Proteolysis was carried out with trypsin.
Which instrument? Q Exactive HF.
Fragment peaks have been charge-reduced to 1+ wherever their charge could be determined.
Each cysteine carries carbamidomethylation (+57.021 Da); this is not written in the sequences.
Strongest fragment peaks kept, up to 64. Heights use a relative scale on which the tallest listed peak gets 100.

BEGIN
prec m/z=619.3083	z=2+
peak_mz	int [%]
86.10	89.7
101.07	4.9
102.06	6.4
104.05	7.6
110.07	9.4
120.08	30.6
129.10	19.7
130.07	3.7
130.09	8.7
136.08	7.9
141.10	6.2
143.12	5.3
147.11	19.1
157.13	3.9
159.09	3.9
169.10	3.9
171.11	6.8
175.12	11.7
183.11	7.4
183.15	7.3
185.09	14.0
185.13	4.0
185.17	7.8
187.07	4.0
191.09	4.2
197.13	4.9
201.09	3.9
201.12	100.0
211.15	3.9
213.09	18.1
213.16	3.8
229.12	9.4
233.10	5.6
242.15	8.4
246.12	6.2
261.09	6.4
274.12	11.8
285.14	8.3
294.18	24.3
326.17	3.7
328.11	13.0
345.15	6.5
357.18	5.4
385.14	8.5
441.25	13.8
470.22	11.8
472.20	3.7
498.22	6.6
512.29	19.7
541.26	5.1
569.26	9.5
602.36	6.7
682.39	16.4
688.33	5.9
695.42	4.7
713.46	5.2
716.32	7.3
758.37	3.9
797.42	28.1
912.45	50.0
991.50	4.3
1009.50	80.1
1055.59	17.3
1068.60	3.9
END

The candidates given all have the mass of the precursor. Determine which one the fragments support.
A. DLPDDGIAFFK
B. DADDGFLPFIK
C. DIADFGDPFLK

Answer A: DLPDDGIAFFK.

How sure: 0.99
Interpreted peaks: 86.10: immonium L/I, 120.08: immonium F, 129.10: y1-H2O, 130.09: y1-NH3, 143.12: int(GI-CO), 147.11: y1, 157.13: int(IA-CO), 171.11: int(GI), 183.15: int(LP-CO), 185.09: int(PD-CO), 185.13: int(IA), 201.12: a2, 211.15: int(LP), 213.09: int(PD), 229.12: b2, 242.15: int(GIA), 294.18: y2, 326.17: b3, 328.11: int(PDD), 357.18: int(DGIA), 385.14: int(PDDG), 441.25: y3, 498.22: int(PDDGI), 512.29: y4, 569.26: int(PDDGIA), 682.39: y6, 797.42: y7, 912.45: y8, 991.50: y9-H2O, 1009.50: y9